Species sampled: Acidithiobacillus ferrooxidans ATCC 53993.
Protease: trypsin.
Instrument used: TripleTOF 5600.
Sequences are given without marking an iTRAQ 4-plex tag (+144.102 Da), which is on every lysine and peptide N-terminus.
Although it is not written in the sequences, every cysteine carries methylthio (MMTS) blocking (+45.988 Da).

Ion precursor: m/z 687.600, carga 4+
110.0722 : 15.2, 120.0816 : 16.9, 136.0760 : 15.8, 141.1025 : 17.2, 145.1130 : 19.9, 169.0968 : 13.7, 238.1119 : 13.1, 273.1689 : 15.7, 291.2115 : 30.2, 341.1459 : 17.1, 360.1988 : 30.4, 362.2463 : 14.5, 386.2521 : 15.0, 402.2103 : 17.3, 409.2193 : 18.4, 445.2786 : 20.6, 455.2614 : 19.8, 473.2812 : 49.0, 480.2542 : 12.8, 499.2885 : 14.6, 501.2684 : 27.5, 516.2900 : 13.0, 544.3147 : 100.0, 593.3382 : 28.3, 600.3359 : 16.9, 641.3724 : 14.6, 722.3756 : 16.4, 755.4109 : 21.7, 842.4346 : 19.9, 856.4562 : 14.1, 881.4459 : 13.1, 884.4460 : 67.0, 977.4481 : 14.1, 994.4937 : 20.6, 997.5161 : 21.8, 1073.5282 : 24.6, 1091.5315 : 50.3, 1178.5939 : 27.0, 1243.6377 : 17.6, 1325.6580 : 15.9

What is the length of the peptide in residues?
26 residues.

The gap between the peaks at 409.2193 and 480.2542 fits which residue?
The residue mass of alanine (A) is 71.0371, which matches the gap of 71.0349.

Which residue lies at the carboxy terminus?
Arginine, symbol R.

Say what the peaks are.
y3+ +YAR 409.2193
y4+ +A 480.2542
y5+ +L 593.3382
y6+ +E 722.3756
y9+ +NGT 994.4937
y10+ +P 1091.5315
y11+ +S 1178.5939
y12+ +F 1325.6580
b1+ +Q 273.1689
b2+ +S 360.1988
b3+ +I 473.2812
b4+ +A 544.3147
b5+ +P 641.3724
b7+ +GG 755.4109
b8+ +E 884.4460
y10-H2O+ 1073.5282
a8+ 856.4562
int AP-CO 141.1025
int AP 169.0968
int PGGE 341.1459
immonium F 120.0816
immonium Y 136.0760

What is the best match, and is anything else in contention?
1) QSIAPGGEIVSAPAFSPNGTELAYAR | high, 99%

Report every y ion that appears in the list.
y3, y4, y5, y6, y9, y10, y11 and y12.

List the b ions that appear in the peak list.
b1, b2, b3, b4, b5, b7 and b8.